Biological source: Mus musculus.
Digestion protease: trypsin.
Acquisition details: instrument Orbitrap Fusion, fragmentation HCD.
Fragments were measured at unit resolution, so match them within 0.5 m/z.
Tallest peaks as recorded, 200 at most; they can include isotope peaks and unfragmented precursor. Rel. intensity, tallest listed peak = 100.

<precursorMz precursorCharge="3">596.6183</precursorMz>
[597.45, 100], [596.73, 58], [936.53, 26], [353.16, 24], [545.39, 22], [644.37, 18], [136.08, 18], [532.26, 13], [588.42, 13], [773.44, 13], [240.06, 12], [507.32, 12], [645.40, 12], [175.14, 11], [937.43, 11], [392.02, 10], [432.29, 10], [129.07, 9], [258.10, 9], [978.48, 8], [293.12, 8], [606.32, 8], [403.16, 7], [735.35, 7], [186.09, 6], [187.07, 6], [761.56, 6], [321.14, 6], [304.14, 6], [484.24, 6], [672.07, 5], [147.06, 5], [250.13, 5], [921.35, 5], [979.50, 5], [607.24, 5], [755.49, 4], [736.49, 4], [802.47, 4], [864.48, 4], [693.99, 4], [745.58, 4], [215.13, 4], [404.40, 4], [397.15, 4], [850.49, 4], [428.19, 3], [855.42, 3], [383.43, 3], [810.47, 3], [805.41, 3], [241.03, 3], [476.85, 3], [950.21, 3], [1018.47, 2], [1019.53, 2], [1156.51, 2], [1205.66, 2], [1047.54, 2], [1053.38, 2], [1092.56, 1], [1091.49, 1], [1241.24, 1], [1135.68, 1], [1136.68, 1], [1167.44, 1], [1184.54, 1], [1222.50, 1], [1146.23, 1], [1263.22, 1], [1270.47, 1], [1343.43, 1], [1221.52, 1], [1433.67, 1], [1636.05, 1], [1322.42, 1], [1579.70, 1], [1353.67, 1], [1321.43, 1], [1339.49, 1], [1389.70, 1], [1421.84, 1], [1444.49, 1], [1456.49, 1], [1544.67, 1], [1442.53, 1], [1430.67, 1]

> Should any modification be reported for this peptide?
Yes. Modification entry: oxidation on M4.

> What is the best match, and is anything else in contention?
ANLM[+15.9949]HNLGGEEVSVACK
Chance of being right: 99%

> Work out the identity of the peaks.
y1-H2O 129.07, y1 147.06, b2 186.09, y2 250.13, y3 321.14, y4-NH3 403.16, b4-H2O 428.19, y5 507.32, y6 606.32, y13++ 672.07, y7 735.35, y14++ 745.58, b7 810.47, y8 864.48, y9 921.35, y10 978.48, y10 iso1 979.50, b10 1053.38, y11 1091.49, y12 1205.66

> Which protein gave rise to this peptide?
Alpha-2-HS-glycoprotein (Ahsg, P29699), residues 232 to 248.